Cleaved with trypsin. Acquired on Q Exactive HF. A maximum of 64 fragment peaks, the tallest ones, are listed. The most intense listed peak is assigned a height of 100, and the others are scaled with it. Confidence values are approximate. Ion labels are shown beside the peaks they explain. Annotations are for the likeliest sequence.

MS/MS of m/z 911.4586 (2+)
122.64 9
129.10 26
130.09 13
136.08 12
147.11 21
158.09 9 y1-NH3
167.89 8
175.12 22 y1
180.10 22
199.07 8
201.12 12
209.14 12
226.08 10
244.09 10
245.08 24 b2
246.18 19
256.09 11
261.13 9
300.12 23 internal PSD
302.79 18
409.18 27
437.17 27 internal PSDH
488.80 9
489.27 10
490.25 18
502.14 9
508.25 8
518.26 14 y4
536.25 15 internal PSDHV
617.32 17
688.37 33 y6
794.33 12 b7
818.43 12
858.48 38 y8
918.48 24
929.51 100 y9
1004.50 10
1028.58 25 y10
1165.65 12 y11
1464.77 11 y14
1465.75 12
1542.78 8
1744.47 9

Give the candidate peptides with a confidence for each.
EDIPSDHVAGIGITNQR [99%]

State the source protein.
Glycerol kinase (glpK, B4F166, Proteus mirabilis), residues 76 to 92.

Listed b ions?
b2 and b7.

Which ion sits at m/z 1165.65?
m/z 1165.65 is assigned as y11, that is, the last 11 residues (HVAGIGITNQR), charge 1+.